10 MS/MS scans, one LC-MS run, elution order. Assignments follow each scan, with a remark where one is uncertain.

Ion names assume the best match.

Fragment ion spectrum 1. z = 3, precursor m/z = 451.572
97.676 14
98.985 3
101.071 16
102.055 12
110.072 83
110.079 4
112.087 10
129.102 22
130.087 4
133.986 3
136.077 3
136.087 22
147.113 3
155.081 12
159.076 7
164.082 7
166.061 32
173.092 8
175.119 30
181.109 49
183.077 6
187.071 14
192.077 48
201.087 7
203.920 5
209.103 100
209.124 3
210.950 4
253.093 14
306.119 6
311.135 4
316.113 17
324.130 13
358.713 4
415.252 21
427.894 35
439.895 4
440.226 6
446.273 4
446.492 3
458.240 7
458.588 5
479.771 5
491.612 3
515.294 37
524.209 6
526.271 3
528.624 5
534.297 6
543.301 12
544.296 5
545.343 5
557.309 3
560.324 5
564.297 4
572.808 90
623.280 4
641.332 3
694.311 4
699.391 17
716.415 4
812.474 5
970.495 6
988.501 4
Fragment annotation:
175.12  y1 +R
560.32  y4 +QTR
716.42  y6 +GV
358.71  y6++
415.25  y7++ +L
479.77  y8++ +E
515.29  y9++ +A
572.81  y10++ +D
641.33  y11++ +H
427.89  y11+++
209.10  b2 +AH
324.13  b3 +D
524.21  b5 +AE
694.31  b7 +LG
543.30  y4-NH3
699.39  y6-NH3
812.47  y7-NH3
564.30  y10-NH3++
306.12  b3-H2O
181.11  a2
159.08  int. DA-CO
173.09  int. AE-CO
183.08  int. AE-H2O
187.07  int. DA
201.09  int. AE
253.09  int. HD
316.11  int. DAE
101.07  Q immonium
102.06  E immonium
110.07  H immonium
112.09  R-NH3 immonium
Putative peptide: AHDAELGVQTRR (confidence 99%)
Chemical formula: C55H93N21O19; Explained intensity: 71%; Cleavages seen: 9 of 11; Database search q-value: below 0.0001

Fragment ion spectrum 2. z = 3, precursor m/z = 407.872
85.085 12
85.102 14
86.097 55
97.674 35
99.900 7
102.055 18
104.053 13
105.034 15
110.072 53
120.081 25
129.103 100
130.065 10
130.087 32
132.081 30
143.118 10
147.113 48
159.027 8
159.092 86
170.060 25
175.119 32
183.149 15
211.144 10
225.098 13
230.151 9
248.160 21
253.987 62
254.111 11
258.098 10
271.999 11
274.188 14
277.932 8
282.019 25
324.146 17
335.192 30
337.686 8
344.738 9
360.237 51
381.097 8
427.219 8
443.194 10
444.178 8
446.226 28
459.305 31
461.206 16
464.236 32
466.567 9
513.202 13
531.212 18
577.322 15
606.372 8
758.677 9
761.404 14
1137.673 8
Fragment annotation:
147.11  y1 +K
248.16  y2 +T
335.19  y3 +S
464.24  y4 +E
577.32  y5 +I
337.69  y6++ +P
761.40  y7 +S
324.15  b2 +WH
461.21  b3 +H
129.10  y1-H2O
130.09  y1-NH3
230.15  y2-H2O
446.23  y4-H2O
443.19  b3-H2O
427.22  int. SPIE
86.10  L/I immonium
102.06  E immonium
110.07  H immonium
159.09  W immonium
Putative peptide: WHHSPIESTK (confidence 99%)
Chemical formula: C55H80N16O16; Explained intensity: 51%; Cleavages seen: 8 of 9; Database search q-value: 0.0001

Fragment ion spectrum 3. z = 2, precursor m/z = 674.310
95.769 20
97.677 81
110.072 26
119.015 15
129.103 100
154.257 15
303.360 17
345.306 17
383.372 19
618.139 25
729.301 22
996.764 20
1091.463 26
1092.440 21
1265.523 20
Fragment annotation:
729.30  y6
1091.46  y9 +NTF
Putative peptide: KQNTFSYSC(cam)GR (confidence 60%) or something else (confidence 40%)

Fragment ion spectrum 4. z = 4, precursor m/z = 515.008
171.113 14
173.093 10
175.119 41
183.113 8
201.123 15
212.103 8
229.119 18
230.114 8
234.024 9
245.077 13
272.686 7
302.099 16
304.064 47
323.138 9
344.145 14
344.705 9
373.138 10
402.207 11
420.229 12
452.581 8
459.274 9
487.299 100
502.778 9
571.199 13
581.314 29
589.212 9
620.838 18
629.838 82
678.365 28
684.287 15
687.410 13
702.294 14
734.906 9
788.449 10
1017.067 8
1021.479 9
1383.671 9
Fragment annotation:
175.12  y1 +R
687.41  y5
788.45  y6 +T
581.31  y11++
629.84  y12++ +P
420.23  y12+++
678.37  y13++ +P
452.58  y13+++
229.12  b2 +LD
344.15  b3 +D
702.29  b7
620.84  y12-H2O++
684.29  b7-H2O
201.12  a2
173.09  int. AT
212.10  int. GAT-H2O
230.11  int. GAT
245.08  int. DE
302.10  int. DEG
373.14  int. DEGA
Putative peptide: LDDEGATPPSASGATPMKRR (confidence 90%)
Chemical formula: C84H141N27O31S; Explained intensity: 57%; Cleavages seen: 8 of 19; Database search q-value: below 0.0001

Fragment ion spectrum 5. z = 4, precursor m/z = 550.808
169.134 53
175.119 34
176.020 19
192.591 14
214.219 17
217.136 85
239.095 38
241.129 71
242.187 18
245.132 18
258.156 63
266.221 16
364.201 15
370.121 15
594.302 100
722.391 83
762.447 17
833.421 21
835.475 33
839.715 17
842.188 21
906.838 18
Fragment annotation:
175.12  y1 +R
594.30  y4 +YQQ
722.39  y5 +K
835.48  y6 +I
258.16  b2 +TR
241.13  b2-NH3
242.19  int. IK
Putative peptide: TRPPPPRSPLEHIKYQQR (confidence 90%)
Chemical formula: C98H158N32O26; Explained intensity: 51%; Cleavages seen: 5 of 17; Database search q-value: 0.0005

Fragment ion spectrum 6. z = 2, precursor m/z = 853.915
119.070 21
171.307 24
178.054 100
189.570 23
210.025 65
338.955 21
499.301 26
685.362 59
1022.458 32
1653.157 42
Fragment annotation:
499.30  y4
685.36  y6 +GE
1022.46  b8
Putative peptide: TRHHMMIDGEINPR (confidence 60%) or something else (confidence 40%)

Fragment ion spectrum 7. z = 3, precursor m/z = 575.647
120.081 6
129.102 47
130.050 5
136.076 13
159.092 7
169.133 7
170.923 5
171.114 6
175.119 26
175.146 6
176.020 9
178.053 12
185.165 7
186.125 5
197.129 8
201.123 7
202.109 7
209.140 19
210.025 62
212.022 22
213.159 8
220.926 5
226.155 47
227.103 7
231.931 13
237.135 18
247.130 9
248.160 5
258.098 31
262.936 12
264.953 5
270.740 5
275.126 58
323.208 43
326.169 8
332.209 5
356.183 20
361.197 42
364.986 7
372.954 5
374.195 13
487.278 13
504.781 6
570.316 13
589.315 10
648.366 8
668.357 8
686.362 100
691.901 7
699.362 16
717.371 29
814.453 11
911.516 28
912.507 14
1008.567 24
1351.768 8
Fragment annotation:
175.12  y1 +R
361.20  y2 +W
589.32  y4 +VE
686.36  y5 +P
814.45  y6 +K
911.52  y7 +P
1008.57  y8 +P
504.78  y8++
275.13  b2 +HH
374.20  b3 +V
487.28  b4 +L
717.37  b6 +TE
668.36  y5-H2O
356.18  b3-H2O
570.32  b5-H2O
699.36  b6-H2O
247.13  a2
169.13  int. PV-CO
185.17  int. VL-CO
197.13  int. PV
209.14  int. HV-CO
213.16  int. VL
226.16  int. PK
227.10  int. EP
237.14  int. HV
323.21  int. PPK
326.17  int. PVE
159.09  W immonium
Putative peptide: HHVLTEPPKPVEWR (confidence 99%)
Chemical formula: C80H121N23O20; Explained intensity: 64%; Cleavages seen: 10 of 13; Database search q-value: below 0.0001

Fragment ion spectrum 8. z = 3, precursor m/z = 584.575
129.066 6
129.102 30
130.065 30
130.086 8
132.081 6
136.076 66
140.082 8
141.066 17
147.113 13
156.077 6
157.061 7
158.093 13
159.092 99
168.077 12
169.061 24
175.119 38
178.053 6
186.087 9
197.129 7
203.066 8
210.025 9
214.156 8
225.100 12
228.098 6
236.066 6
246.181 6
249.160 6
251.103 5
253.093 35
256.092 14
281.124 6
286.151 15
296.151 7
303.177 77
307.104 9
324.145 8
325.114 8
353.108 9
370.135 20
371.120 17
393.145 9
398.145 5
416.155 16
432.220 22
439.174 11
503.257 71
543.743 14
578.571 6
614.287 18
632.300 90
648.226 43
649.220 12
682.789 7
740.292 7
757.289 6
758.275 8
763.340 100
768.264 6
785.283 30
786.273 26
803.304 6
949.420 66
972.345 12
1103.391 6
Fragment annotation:
175.12  y1 +R
303.18  y2 +Q
432.22  y3 +E
503.26  y4 +A
632.30  y5 +E
763.34  y6 +M
949.42  y7 +W
543.74  y8++ +H
682.79  y10++ +YD
186.09  b2 +QG
286.15  y2-NH3
614.29  y5-H2O
168.08  b2-H2O
169.06  b2-NH3
256.09  b3-NH3
370.14  b4-H2O
371.12  b4-NH3
648.23  b6-H2O
785.28  b7-H2O
786.27  b7-NH3
393.15  b7-H2O++
972.35  b8-NH3
1103.39  b9-NH3
158.09  a2
578.57  precursor-H2O+++
203.07  int. SD
225.10  int. DH-CO
253.09  int. DH
296.15  int. HW-CO
324.15  int. HW
416.16  int. YDH
439.17  int. DHW
136.08  Y immonium
159.09  W immonium
Putative peptide: QGSDYDHWMEAEQR (confidence 99%)
Chemical formula: C73H102N22O27S; Explained intensity: 79%; Cleavages seen: 10 of 13; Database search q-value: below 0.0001

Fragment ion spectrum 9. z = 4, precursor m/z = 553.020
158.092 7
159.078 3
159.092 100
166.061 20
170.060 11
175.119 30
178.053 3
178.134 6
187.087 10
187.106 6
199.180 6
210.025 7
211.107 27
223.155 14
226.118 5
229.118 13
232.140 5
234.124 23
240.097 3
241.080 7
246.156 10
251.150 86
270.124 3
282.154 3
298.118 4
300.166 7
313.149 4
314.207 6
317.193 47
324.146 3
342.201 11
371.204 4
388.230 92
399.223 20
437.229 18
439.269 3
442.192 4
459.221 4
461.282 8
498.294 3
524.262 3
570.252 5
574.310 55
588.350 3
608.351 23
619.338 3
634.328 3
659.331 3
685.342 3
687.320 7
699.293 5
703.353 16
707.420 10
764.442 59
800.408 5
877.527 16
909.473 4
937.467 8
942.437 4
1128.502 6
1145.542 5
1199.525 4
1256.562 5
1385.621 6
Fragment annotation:
175.12  y1 +R
246.16  y2 +A
317.19  y3 +A
388.23  y4 +A
574.31  y5 +W
703.35  y6 +E
251.15  b2 +LH
437.23  b3 +W
524.26  b4 +S
800.41  b6 +LY
937.47  b7 +H
158.09  y1-NH3
300.17  y3-NH3
371.20  y4-NH3
685.34  y6-H2O
942.44  y8-H2O
619.34  b5-H2O
223.16  a2
909.47  a7
226.12  int. PGA
313.15  int. PGAS
324.15  int. HW
442.19  int. PGASE
570.25  int. PGASEQ
159.09  W immonium
Putative peptide: LHWSLYHPGASEQEWAAAR (confidence 99%)
Chemical formula: C101H141N29O28; Explained intensity: 59%; Cleavages seen: 11 of 18; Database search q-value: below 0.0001

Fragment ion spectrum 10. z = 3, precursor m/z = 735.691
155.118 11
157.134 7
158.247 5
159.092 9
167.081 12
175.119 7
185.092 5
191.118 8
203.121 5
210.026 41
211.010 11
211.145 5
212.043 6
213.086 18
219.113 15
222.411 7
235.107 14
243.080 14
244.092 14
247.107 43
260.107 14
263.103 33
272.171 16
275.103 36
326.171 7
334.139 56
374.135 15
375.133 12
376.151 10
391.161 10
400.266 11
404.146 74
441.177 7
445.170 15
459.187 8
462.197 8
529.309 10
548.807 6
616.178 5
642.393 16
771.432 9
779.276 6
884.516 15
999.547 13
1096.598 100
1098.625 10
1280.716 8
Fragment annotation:
175.12  y1 +R
272.17  y2 +P
400.27  y3 +K
529.31  y4 +E
642.39  y5 +L
771.43  y6 +E
884.52  y7 +L
999.55  y8 +D
1096.60  y9 +P
548.81  y9++
1280.72  y11 +AL
275.10  b2 +(pyro)-QY
404.15  b3 +E
247.11  a2
376.15  a3
185.09  int. PD-CO
191.12  int. FA-CO
211.15  int. LP
213.09  int. PD
219.11  int. FA
235.11  int. DF-CO
244.09  int. QD
260.11  int. MQ
263.10  int. DF
326.17  int. LPD
334.14  int. DFA
375.13  int. MQD
391.16  int. QDF
462.20  int. QDFA
Putative peptide: (pyro)-QYEMQDFALPDLELEKPR (confidence 99%)
Chemical formula: C99H149N23O32S; Explained intensity: 75%; Cleavages seen: 12 of 17; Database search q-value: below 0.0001

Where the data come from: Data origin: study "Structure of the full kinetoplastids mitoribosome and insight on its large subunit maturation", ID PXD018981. Organisms in this study: Leishmania tarentolae and Trypanosoma cruzi cruzi. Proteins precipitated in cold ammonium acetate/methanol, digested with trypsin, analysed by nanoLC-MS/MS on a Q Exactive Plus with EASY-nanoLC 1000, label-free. The enzyme used for digestion was trypsin. MS2 fragmentation method: HCD.